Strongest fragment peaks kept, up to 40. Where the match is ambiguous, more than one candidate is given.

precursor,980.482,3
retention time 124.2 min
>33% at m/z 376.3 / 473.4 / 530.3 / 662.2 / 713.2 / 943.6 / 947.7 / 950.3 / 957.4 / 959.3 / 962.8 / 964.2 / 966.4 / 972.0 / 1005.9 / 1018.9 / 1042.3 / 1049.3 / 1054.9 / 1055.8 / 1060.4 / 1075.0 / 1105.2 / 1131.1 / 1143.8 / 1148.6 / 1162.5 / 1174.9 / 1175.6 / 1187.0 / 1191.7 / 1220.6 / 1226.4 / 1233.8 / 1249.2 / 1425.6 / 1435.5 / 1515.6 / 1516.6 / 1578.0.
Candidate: C(nem)ELSSSVQTDINLPYLTM(ox)DASGPK(tmt) (very likely)
Chemical formula: C123[13C]4H204N29[15N]O45S2; Monoisotopic mass: 2938.4143 Da; Cleavages seen: 9 of 23; Protein's organism: Mus musculus
Matched peaks:
- y1, 376.3
- y2, 473.4
- y3, 530.3
- b8, 959.3
- y17++, 1054.9
- b9, 1060.4
- b20++, 1162.5
- y20++, 1191.7
- b13, 1515.6
- b13 isotope, 1516.6

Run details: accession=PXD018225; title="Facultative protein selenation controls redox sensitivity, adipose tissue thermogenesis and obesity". Organism(s): Mus musculus. The sample was digested using trypsin. The instrument was LTQ Orbitrap Velos, and the fragmentation method was CID. The fragment scans are low resolution (about ±0.5 m/z).